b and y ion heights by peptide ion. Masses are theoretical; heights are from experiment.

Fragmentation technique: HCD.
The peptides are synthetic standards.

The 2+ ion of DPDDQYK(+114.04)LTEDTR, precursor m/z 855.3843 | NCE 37
-----
1) 175.119:14 "y1"
2) 213.087:18 "b2"
3) 276.167:100 "y2"
4) 328.114:25 "b3"
5) 391.194:8 "y3"
6) 443.141:15 "b4"
7) 520.236:9 "y4"
8) 571.199:15 "b5"
9) 621.284:27 "y5"
10) 734.263:3 "b6"
11) 734.368:38 "y6"
12) 976.506:29 "y7"
13) 1139.569:26 "y8"
14) 1267.628:10 "y9"
15) 1382.655:9 "y10"
16) 1497.682:6 "y11"
-----

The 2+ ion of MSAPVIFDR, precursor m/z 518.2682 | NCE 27
-----
1) 175.119:5 "y1"
2) 219.080:12 "b2"
3) 290.117:8 "b3"
4) 290.146:1 "y2"
5) 373.713:80 "y6(2+)"
6) 409.232:21 "y7(2+)"
7) 437.214:13 "y3"
8) 486.238:1 "b5"
9) 550.298:28 "y4"
10) 649.367:15 "y5"
11) 746.420:100 "y6"
12) 817.457:22 "y7"
13) 904.489:30 "y8"
-----

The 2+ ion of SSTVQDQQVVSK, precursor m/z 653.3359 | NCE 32
-----
1) 147.113:15 "y1"
2) 175.071:9 "b2"
3) 234.145:66 "y2"
4) 276.119:25 "b3"
5) 333.213:44 "y3"
6) 375.187:8 "b4"
7) 432.282:21 "y4"
8) 466.246:11 "y8(2+)"
9) 503.246:2 "b5"
10) 515.780:6 "y9(2+)"
11) 560.340:14 "y5"
12) 566.304:2 "y10(2+)"
13) 618.273:2 "b6"
14) 688.399:21 "y6"
15) 746.332:2 "b7"
16) 803.426:71 "y7"
17) 874.390:3 "b8"
18) 931.484:100 "y8"
19) 973.458:2 "b9"
20) 1030.553:28 "y9"
21) 1131.600:9 "y10"
-----

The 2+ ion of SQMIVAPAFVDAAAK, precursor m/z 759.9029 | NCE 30
-----
1) 147.113:9 "y1"
2) 216.098:100 "b2"
3) 218.150:4 "y2"
4) 289.187:3 "y3"
5) 347.138:73 "b3"
6) 360.224:10 "y4"
7) 445.243:5 "y9(2+)"
8) 460.222:22 "b4"
9) 475.251:9 "y5"
10) 480.761:2 "y10(2+)"
11) 559.291:6 "b5"
12) 574.320:6 "y6"
13) 630.328:4 "b6"
14) 721.388:5 "y7"
15) 792.425:3 "y8"
16) 889.478:74 "y9"
17) 960.515:51 "y10"
18) 1059.583:54 "y11"
19) 1172.667:18 "y12"
20) 1303.708:12 "y13"
-----

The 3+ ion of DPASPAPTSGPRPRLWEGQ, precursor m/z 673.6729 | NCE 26
-----
1) 213.087:8 "b2"
2) 284.124:17 "b3"
3) 371.156:18 "b4"
4) 740.886:9 "y13(2+)"
5) 776.405:5 "y14(2+)"
6) 824.931:100 "y15(2+)"
7) 868.447:32 "y16(2+)"
8) 903.966:13 "y17(2+)"
-----

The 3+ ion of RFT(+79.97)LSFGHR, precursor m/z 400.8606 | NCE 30
-----
1) 156.593:6 "y2(2+)"
2) 175.119:22 "y1"
3) 185.103:8 "y3(2+)"
4) 258.638:21 "y4(2+)"
5) 302.154:7 "y5(2+)"
6) 304.177:66 "b2"
7) 312.178:12 "y2"
8) 369.199:100 "y3"
9) 485.191:2 "b3"
10) 516.268:60 "y4"
11) 598.275:1 "b4"
12) 603.300:40 "y5"
13) 685.307:3 "b5"
14) 716.384:2 "y6"
-----

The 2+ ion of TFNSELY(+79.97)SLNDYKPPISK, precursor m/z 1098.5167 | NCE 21
-----
1) 234.145:9 "y2"
2) 541.334:100 "y5"
3) 579.241:3 "b5"
4) 669.429:27 "y6"
5) 692.325:3 "b6"
6) 832.493:21 "y7"
7) 917.437:3 "y15(2+)"
8) 935.355:9 "b7"
9) 947.520:9 "y8"
10) 974.459:17 "y16(2+)"
11) 1061.563:11 "y9"
12) 1135.471:9 "b9"
13) 1249.514:4 "b10"
14) 1261.679:11 "y11"
15) 1364.541:15 "b11"
16) 1504.708:8 "y12"
17) 1527.604:13 "b12"
18) 1617.792:4 "y13"
19) 1655.699:19 "b13"
-----

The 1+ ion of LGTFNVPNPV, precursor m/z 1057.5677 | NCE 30
-----
1) 215.139:100 "y2"
2) 272.160:6 "b3"
3) 329.182:8 "y3"
4) 426.235:70 "y4"
5) 525.303:8 "y5"
6) 533.272:9 "b5"
7) 632.340:40 "b6"
8) 843.436:4 "b8"
-----

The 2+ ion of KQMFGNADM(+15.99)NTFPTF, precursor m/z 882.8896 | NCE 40
-----
1) 166.086:29 "y1"
2) 257.161:11 "b2"
3) 267.134:100 "y2"
4) 364.187:77 "y3"
5) 388.201:15 "b3"
6) 511.255:7 "y4"
7) 535.270:13 "b4"
8) 592.291:7 "b5"
9) 706.334:8 "b6"
10) 777.371:7 "b7"
11) 892.398:18 "b8"
12) 1039.434:3 "b9"
-----

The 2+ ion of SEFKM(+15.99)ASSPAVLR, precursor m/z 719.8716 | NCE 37
-----
1) 175.119:18 "y1"
2) 217.082:40 "b2"
3) 288.203:9 "y2"
4) 364.150:6 "b3"
5) 387.271:3 "y3"
6) 492.245:3 "b4"
7) 538.300:10 "y10(2+)"
8) 555.361:27 "y5"
9) 611.834:4 "y11(2+)"
10) 639.281:1 "b5"
11) 642.393:23 "y6"
12) 729.425:51 "y7"
13) 800.462:100 "y8"
14) 947.498:35 "y9"
15) 1075.593:5 "y10"
-----

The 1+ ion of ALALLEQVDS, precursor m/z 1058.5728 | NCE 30
-----
1) 106.050:1 "y1"
2) 185.128:26 "b2"
3) 221.077:8 "y2"
4) 256.166:94 "b3"
5) 320.145:3 "y3"
6) 369.250:100 "b4"
7) 448.204:8 "y4"
8) 482.334:35 "b5"
9) 577.246:3 "y5"
10) 611.376:27 "b6"
11) 739.435:17 "b7"
12) 838.503:11 "b8"
-----